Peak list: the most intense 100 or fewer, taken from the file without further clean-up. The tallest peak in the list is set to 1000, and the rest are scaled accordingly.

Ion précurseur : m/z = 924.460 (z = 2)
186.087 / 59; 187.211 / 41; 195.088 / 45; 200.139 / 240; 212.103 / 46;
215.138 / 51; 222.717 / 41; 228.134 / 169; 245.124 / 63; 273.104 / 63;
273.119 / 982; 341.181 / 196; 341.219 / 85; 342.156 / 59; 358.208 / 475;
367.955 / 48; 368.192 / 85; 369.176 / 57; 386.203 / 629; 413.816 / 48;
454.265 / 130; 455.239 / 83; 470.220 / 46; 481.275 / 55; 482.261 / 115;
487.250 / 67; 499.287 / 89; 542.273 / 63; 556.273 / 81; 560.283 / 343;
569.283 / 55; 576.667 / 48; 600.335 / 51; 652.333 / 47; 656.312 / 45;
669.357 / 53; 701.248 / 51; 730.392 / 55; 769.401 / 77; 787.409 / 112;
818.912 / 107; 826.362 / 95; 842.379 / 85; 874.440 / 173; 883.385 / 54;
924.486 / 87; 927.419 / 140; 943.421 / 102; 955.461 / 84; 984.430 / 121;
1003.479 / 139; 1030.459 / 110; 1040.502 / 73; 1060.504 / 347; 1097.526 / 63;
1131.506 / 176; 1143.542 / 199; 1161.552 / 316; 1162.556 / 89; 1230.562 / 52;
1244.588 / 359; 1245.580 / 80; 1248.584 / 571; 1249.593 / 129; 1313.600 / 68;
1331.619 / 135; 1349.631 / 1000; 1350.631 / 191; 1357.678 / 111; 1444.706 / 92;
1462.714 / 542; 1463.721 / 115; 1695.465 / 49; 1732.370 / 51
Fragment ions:
- y5, 560.283
- y7, 730.392
- y8, 787.409
- y9, 874.440
- y10, 1003.479
- y11, 1060.504
- y12, 1161.552
- y13, 1248.584
- y14, 1349.631
- y15, 1462.714
- b3, 273.119
- b4, 386.203
- b5, 499.287
- b6, 600.335
- y5-H2O, 542.273
- y8-H2O, 769.401
- y12-H2O, 1143.542
- y14-H2O, 1331.619
- y15-H2O, 1444.706
- b4-H2O, 368.192
- b4-NH3, 369.176
- b5-H2O, 481.275
- b5-NH3, 482.261
- b7-H2O, 669.357
- a3, 245.124
- a4, 358.208
- internal-AN, 186.087
- internal-HG, 195.088
- internal-NI-CO, 200.139
- internal-LT, 215.138
- internal-NI, 228.134
- internal-NIL, 341.219
- internal-HGF, 342.156
- internal-LHGF, 455.239
- y12 isotope, 1162.556
- y13 isotope, 1249.593
- y14 isotope, 1350.631
- y15 isotope, 1463.721
Best hit: SANILTSTGESGGLHGFIS
Est. probability: 99%
Modified residues: none
Elemental formula: C79H126N22O29
Calculated monoisotopic mass: 1846.9061 Da
Explained intensity: 72%
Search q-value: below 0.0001
Species: Chaetomium thermophilum
Neutral mass: 1846.905 Da
Stretches of unproven order: S1-N3, G13-L14, H15-S19

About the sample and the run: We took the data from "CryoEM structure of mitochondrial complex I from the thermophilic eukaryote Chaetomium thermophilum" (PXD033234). The sample under study is from Thermochaetoides thermophila. Sample details: material: purified mitochondrial complex I. Digest: trypsin. Fragment spectra were generated by HCD and measured on Orbitrap Fusion Lumos.